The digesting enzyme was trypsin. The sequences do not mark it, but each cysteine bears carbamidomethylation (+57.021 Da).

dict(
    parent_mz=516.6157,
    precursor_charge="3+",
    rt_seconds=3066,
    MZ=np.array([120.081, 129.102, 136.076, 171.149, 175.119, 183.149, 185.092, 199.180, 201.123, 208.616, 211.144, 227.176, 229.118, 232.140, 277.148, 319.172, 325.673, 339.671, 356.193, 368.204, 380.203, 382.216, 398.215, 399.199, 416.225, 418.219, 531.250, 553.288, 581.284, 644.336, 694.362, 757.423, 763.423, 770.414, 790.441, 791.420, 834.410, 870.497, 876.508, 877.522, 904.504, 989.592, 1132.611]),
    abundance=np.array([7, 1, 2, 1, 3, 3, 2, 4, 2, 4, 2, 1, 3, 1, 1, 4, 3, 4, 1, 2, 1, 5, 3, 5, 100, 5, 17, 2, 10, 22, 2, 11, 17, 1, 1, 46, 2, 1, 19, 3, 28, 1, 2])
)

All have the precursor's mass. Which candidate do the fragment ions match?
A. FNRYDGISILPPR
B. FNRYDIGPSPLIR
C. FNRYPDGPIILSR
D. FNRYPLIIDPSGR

Which one? D, FNRYPLIIDPSGR. The b and y ions that match come to 3 for A, 3 for B, 5 for C and 15 for D.

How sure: 99%
Fragment assignments: y1 at 175.12, y2 at 232.14, y3 at 319.17, y4 at 416.23, y4++ at 208.62, y5 at 531.25, y6 at 644.34, y7 at 757.42, y8 at 870.50, b3 at 418.22, b4 at 581.28, b5++ at 339.67, b6 at 791.42, b7 at 904.50, b9 at 1132.61, y4-H2O at 398.22, y4-NH3 at 399.20, a4 at 553.29, a6 at 763.42, a7 at 876.51, PL-CO internal at 183.15, PS internal at 185.09, LI-CO internal at 199.18, ID-CO internal at 201.12, PL internal at 211.14, LI internal at 227.18, ID internal at 229.12, imm F at 120.08, imm Y at 136.08